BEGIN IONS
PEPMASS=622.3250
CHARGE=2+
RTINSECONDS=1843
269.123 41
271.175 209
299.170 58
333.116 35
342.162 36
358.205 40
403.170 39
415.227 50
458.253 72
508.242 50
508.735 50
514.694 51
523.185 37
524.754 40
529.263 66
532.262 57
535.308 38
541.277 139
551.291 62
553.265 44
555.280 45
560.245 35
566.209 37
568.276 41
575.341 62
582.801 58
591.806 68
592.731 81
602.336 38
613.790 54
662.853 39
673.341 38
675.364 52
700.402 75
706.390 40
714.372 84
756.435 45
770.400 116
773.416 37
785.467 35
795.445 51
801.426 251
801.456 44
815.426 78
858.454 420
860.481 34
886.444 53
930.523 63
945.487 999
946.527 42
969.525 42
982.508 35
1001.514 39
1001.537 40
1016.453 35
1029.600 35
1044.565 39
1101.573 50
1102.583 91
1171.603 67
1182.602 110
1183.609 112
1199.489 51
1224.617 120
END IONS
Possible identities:
* AAGVSGPQ(deam)DLLSK [95%]
Formula: C53H90N14O20
Bond coverage: 6 of 12
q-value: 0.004
Protein: Adapter for ClpXP proteolysis of tmRNA-tagged proteins SspB (sspB, A0A0H3C8F2)
Species: Caulobacter vibrioides
Order taken from the database: P7-Q8, D9-K13
Fragment assignments: 271.18 -> a4, 299.17 -> b4, 551.29 -> y11(2+), 575.34 -> y5, 801.43 -> y7, 858.45 -> y8, 945.49 -> y9, 1044.57 -> y10, 1101.57 -> y11

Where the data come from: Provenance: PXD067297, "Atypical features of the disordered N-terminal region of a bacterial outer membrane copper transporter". Sample from Caulobacter vibrioides NA1000. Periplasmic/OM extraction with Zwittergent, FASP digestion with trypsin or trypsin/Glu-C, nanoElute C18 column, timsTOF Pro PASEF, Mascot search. The protein sample was treated with trypsin for digestion. The instrument used was timsTOF Pro.